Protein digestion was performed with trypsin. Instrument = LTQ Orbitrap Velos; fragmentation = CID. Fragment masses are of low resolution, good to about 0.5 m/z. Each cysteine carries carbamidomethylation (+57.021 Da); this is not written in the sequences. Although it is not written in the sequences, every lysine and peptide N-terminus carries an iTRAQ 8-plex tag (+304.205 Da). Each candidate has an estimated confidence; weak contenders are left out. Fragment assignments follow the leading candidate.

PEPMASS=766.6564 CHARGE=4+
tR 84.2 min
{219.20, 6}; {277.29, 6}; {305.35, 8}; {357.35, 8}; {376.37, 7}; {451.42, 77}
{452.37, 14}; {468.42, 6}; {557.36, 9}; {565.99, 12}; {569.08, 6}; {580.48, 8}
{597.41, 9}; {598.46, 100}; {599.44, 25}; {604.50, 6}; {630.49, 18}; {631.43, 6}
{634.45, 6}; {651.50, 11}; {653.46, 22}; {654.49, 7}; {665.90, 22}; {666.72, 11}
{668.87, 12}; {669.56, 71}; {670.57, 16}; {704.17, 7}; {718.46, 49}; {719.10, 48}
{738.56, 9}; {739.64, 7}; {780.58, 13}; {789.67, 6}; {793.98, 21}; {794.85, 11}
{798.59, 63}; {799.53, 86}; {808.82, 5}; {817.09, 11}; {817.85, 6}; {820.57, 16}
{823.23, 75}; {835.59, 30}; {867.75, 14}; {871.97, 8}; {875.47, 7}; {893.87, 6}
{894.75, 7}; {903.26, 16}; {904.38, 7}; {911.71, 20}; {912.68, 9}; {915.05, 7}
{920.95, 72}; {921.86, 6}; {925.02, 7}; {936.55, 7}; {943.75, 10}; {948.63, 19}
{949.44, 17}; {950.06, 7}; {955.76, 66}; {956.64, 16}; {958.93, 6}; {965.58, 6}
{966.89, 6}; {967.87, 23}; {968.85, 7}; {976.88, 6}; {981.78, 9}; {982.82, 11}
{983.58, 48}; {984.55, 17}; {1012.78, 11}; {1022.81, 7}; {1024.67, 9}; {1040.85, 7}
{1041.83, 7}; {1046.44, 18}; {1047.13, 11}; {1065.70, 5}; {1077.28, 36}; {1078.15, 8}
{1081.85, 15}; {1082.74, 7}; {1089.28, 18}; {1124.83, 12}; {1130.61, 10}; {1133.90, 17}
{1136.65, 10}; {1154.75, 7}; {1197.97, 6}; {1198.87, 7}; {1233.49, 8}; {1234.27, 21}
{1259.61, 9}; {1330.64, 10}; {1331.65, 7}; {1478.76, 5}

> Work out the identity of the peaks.
y2 = 598.46, y1 = 451.42, y3 = 669.56, b11++ = 955.76, y4 = 798.59, b6 = 983.58, b13++ = 1077.28, y2 isotope = 599.44, y11++ = 967.87, b9++ = 665.90, y5 = 911.71, b6 isotope = 984.55, b14++ = 1133.90, y10++ = 903.26, b5 = 820.57, y3 isotope = 670.57, y9++ = 867.75, y1 isotope = 452.37, y4-H2O = 780.58, b14-H2O++ = 1124.83, b7++ = 565.99, y3-H2O = 651.50, b12++ = 1012.78, b9 = 1330.64, y7-H2O = 1136.65, b7 = 1130.61, y5 isotope = 912.68, b8 = 1259.61, y2-H2O = 580.48, b9 isotope = 1331.65, y7 = 1154.75, b1 = 376.37, b3 = 634.45, b6-H2O = 965.58

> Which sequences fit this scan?
AEEEGYFEAFKNELEAFK - 0.99

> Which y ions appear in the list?
y1, y2, y3, y4, y5, y7, y9, y10 and y11.

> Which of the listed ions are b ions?
b1, b3, b5, b6, b7, b8, b9, b11, b12, b13 and b14.

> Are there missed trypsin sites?
1, C-terminal to K11.